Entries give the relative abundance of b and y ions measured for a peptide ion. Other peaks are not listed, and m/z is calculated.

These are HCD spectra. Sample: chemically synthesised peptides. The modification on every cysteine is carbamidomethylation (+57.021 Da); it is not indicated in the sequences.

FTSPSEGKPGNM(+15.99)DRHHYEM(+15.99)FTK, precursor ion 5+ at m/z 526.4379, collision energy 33
147.11[46] "y1";
248.16[13] "y2";
249.12[38] "b2";
395.23[5] "y3";
417.69[4] "y6++";
422.20[5] "y9+++";
486.22[11] "y7++";
542.26[27] "y4";
554.75[6] "y8++";
598.93[52] "y14+++";
598.94[52] "b16+++";
660.63[25] "y16+++";
671.31[14] "y5";
696.31[12] "b18+++";
703.65[12] "y17+++";
732.66[100] "y18+++";
765.01[41] "y19+++";
834.37[24] "y6";
834.40[24] "b8";
849.36[9] "y13++";
897.89[62] "y14++";
897.90[62] "b16++";
990.45[7] "y16++"

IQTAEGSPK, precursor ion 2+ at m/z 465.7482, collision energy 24
242.15[45] "b2";
244.17[7] "y2";
343.20[4] "b3";
388.22[3] "y4";
409.21[7] "y8++";
517.26[9] "y5";
588.30[11] "y6";
689.35[100] "y7";
817.41[11] "y8"

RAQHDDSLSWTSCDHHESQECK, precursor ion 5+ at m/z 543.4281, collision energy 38
147.11[21] "y1";
228.15[3] "b2";
247.14[12] "b4++";
304.65[22] "b5++";
307.14[41] "y2";
356.20[22] "b3";
362.16[73] "b6++";
405.68[100] "b7++";
436.19[6] "y3";
459.19[6] "y7++";
462.21[16] "b12+++";
462.22[16] "b8++";
493.26[11] "b4";
505.74[26] "b9++";
527.72[15] "y8++";
564.24[2] "y4";
585.24[4] "y9++";
608.29[10] "b5";
651.28[15] "y5";
665.25[9] "y10++";
708.77[23] "y11++";
723.32[17] "b6";
759.29[10] "y12++";
780.32[12] "y6";
810.35[19] "b7";
917.38[14] "y7";
923.43[7] "b8";
1010.47[7] "b9";
1054.44[4] "y8";
1169.46[3] "y9"

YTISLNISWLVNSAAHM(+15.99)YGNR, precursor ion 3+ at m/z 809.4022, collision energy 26
175.12[12] "y1";
265.12[39] "b2";
346.18[3] "y3";
378.20[2] "b3";
465.23[5] "b4";
509.25[3] "y4";
568.75[4] "y10++";
618.28[5] "y11++";
674.82[14] "y12++";
692.36[4] "b6";
767.86[24] "y13++";
811.38[93] "y14++";
867.92[35] "y15++";
924.94[83] "y16++";
981.49[40] "y17++";
1025.00[100] "y18++";
1041.01[7] "b18++";
1081.54[67] "y19++";
1136.49[10] "y10";
1235.56[5] "y11"

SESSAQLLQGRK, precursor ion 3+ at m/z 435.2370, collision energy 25
147.11[2] "y1";
217.08[20] "b2";
301.19[1] "y5++";
304.11[1] "b3";
357.73[1] "y6++";
360.24[3] "y3";
421.76[3] "y7++";
457.28[8] "y8++";
488.29[8] "y4";
500.80[12] "y9++";
544.31[100] "y10++";
601.38[9] "y5";
608.84[7] "y11++";
714.46[6] "y6";
842.52[2] "y7";
913.56[1] "y8"

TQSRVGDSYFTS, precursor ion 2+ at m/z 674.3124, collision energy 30
106.05[6] "y1";
207.10[100] "y2";
230.11[18] "b2";
317.15[1] "b3";
354.17[10] "y3";
372.69[2] "b7++";
416.20[8] "b8++";
473.25[10] "b4";
497.73[14] "b9++";
517.23[1] "y4";
571.27[10] "b10++";
572.32[6] "b5";
621.79[20] "b11++";
629.34[4] "b6";
744.36[29] "b7";
831.40[28] "b8";
875.38[1] "y8";
994.46[97] "b9";
1031.48[1] "y9";
1118.51[12] "y10";
1141.53[60] "b10";
1242.57[1] "b11"

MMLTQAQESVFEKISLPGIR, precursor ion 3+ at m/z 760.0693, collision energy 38
175.12[30] "y1";
263.09[100] "b2";
376.17[18] "b3";
442.28[84] "y4";
555.36[21] "y5";
642.39[84] "y6";
737.92[9] "y13++";
755.48[72] "y7";
801.95[8] "y14++";
837.46[31] "y15++";
883.57[45] "y8";
1012.61[52] "y9";
1159.68[90] "y10";
1258.75[18] "y11";
1345.78[40] "y12";
1474.83[19] "y13";
1602.89[15] "y14";
1673.92[11] "y15"

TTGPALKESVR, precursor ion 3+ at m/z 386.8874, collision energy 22
203.10[12] "b2";
309.68[1] "y5++";
361.22[5] "y3";
401.74[1] "y7++";
450.27[14] "y8++";
478.78[100] "y9++";
490.26[9] "y4";
529.30[54] "y10++";
541.30[1] "b6";
618.36[6] "y5";
731.44[3] "y6";
802.48[2] "y7"

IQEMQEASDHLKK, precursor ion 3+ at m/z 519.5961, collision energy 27
147.11[6] "y1";
242.15[30] "b2";
263.18[2] "y4++";
275.21[4] "y2";
364.21[1] "y6++";
371.19[6] "b3";
388.29[2] "y3";
399.73[4] "y7++";
464.25[2] "y8++";
502.23[2] "b4";
525.35[7] "y4";
528.28[7] "y9++";
593.80[15] "y10++";
630.29[1] "b5";
641.79[1] "b11++";
658.32[100] "y11++";
705.84[4] "b12++";
722.35[45] "y12++";
727.41[7] "y6";
759.33[2] "b6";
798.45[8] "y7";
927.49[7] "y8";
1055.55[3] "y9";
1186.59[1] "y10"

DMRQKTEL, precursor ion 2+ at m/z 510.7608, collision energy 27
132.10[6] "y1";
247.07[2] "b2";
261.14[6] "y2";
330.17[1] "b5++";
362.19[8] "y3";
380.69[16] "b6++";
403.18[7] "b3";
445.21[64] "b7++";
453.25[100] "y7++";
490.29[3] "y4";
531.23[9] "b4";
618.35[2] "y5";
659.33[43] "b5";
760.38[17] "b6";
774.45[4] "y6";
889.42[5] "b7"